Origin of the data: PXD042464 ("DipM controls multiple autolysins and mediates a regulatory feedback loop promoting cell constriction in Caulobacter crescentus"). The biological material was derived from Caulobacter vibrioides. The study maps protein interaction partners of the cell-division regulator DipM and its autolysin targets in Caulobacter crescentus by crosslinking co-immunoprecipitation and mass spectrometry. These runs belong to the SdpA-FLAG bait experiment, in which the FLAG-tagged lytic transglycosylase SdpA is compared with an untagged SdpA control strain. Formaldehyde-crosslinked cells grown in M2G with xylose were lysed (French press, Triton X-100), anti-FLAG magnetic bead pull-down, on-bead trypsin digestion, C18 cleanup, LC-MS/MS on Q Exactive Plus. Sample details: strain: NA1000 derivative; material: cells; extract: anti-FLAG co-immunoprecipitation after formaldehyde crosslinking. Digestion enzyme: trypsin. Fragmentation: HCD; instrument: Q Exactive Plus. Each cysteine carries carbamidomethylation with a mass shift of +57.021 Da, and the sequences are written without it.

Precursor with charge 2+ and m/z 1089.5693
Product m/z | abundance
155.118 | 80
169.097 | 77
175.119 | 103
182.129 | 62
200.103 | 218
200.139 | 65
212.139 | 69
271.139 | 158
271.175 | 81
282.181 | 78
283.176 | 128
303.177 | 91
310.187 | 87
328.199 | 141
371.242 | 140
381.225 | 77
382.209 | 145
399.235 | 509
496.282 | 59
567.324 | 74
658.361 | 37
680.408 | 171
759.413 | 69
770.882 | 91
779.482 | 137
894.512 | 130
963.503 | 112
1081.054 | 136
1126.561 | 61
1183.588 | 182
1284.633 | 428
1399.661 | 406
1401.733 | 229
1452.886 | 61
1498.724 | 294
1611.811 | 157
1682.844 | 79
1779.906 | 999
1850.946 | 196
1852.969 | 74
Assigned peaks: 175.119: y1 +R, 303.177: y2 +Q, 658.361: y5 +QQV, 759.413: y6 +T, 963.503: y8 +GF, 1126.561: y9 +Y, 1183.588: y10 +G, 1284.633: y11 +T, 1399.661: y12 +D, 1498.724: y13 +V, 1611.811: y14 +L, 1682.844: y15 +A, 1779.906: y16 +P, 1850.946: y17 +A, 200.139: b2 +KA, 328.199: b3 +Q, 399.235: b4 +A, 496.282: b5 +P, 567.324: b6 +A, 680.408: b7 +L, 779.482: b8 +V, 894.512: b9 +D, 182.129: b2-H2O, 310.187: b3-H2O, 381.225: b4-H2O, 382.209: b4-NH3, 1401.733: b14-H2O, 371.242: a4, 1081.054: p-NH3++, 169.097: internal AP, 200.103: internal AQ, 271.139: internal AQA, 282.181: internal PAL
Best match: KAQAPALVDTGYGFTQQVQR (confidence 99%)
Theoretical neutral mass: 2177.1229 Da; Explained intensity: 91%; Source protein: Signal peptidase I (CCNA_01629, A0A0H3C8K1); Location: 139-158; Organism: Caulobacter vibrioides; Neutral mass: 2177.124 Da